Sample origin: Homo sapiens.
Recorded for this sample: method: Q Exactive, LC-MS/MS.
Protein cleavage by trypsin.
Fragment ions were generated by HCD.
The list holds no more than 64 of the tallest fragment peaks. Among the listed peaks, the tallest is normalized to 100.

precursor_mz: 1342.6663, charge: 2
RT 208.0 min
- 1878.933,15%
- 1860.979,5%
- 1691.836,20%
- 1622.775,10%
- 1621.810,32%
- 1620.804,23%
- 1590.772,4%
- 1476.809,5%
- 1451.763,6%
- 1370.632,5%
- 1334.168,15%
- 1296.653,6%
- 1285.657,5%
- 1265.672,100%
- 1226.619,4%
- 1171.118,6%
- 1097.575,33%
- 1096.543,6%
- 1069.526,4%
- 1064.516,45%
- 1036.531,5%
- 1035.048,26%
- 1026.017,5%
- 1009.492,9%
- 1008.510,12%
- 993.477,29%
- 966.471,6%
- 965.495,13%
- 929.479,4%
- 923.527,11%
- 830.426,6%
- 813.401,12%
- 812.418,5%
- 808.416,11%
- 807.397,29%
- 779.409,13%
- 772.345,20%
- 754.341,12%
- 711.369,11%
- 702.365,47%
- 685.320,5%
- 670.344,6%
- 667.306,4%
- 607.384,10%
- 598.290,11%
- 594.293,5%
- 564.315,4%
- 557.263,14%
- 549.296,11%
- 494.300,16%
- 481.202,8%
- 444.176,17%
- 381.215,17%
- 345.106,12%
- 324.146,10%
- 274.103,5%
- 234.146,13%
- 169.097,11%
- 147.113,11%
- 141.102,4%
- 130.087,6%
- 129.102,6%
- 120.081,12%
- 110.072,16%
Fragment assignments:
  147.113 y1
  234.146 y2
  381.215 y3
  494.300 y4
  607.384 y5
  923.527 y8
  1620.804 y15
  1691.836 y16
  345.106 b3
  444.176 b4
  557.263 b5
  670.344 b6
  807.397 b7
  993.477 b8
  1064.516 b9
  129.102 y1-H2O
  130.087 y1-NH3
  779.409 a7
  965.495 a8
  1036.531 a9
  1334.168 precursor-NH3++
  110.072 immonium H
  120.081 immonium F
  1621.810 y15 isotope
Top hit: DNDVLLHWAPVEEAGDSTQILFSK - near certain, 99%
Elemental formula: C120H182N30O40
Calculated mass: 2683.3130 Da
Error: +1.9 ppm
Matched intensity: 45%
Bond coverage: 13 of 23
Organism: Homo sapiens